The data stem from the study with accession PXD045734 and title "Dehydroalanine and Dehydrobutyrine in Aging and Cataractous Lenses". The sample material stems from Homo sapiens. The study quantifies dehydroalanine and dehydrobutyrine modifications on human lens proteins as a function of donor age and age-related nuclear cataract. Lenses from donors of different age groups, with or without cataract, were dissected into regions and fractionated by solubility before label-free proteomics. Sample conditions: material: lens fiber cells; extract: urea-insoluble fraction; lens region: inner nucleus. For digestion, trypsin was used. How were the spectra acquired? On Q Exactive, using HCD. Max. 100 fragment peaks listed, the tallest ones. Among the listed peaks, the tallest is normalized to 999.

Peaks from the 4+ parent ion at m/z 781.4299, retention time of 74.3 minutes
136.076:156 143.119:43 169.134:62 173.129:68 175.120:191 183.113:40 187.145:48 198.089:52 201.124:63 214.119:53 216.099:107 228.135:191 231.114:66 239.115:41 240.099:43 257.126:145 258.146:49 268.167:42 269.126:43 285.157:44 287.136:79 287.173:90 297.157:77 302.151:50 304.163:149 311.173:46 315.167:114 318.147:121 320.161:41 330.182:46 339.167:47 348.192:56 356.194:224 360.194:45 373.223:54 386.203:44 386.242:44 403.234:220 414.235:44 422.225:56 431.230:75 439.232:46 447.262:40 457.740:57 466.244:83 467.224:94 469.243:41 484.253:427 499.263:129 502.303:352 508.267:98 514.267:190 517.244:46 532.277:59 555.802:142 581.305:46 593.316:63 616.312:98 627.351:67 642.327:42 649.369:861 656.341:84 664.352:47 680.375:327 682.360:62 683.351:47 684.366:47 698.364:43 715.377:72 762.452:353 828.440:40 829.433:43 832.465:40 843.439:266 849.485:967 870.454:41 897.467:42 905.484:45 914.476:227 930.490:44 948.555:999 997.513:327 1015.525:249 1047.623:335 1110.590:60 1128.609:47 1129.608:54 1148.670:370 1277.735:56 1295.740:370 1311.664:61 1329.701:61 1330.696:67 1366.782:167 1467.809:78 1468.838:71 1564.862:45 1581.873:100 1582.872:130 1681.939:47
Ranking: {"AGVQQPVYATIGSGIVNTAFTVVSLFVVER": "confident"}
PTMs: none | Molecular formula: C143H228N36O42 | Precursor error: +3.0 ppm | Backbone bonds with an ion: 22 of 29 | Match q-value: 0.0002 | Protein match: Solute carrier family 2, facilitated glucose transporter member 1 (SLC2A1, P11166) | Position in protein: 301-330 | Taxon: Homo sapiens | Observed mass: 3121.690 Da | Order not fixed by the main ion series: A1-V3, G12-V16, N17-T18
Ions assigned:
948.555  y_8
849.485  y_7
649.369  y_5
484.253  b_5
1148.670  y_10
1295.740  y_11
762.452  y_6
502.303  y_4
1047.623  y_9
997.513  b_10-H2O
680.375  b_7
843.439  b_8
1015.525  b_10
914.476  b_9
356.194  b_4
403.234  y_3
228.135  b_3
175.120  y_1
1366.782  y_12
136.076  immonium Y
304.163  y_2
257.126  QQ internal
1582.872  y_14 isotope
315.167  VNT internal
216.099  NT internal
1581.873  y_14
467.224  b_5-NH3
466.244  b_5-H2O
287.136  y_2-NH3
297.157  VNT-H2O internal
431.230  PVYA internal
173.129  TV-CO internal
201.124  TV internal
1311.664  b_14-H2O
1110.590  b_11-H2O
532.277  PVYAT internal
1277.735  y_11-H2O
348.192  FTV internal
1129.608  b_11 isotope
214.119  VN internal
198.089  NT-H2O internal
302.151  TAF-H2O internal
258.146  IGS internal
1128.609  b_11
339.167  b_4-NH3
581.305  b_6
330.182  FTV-H2O internal
360.194  PVY internal
285.157  GVQ internal
386.203  y_3-NH3
320.161  TAF internal
447.262  FTVV internal
183.113  TV-H2O internal
832.465  y_7-NH3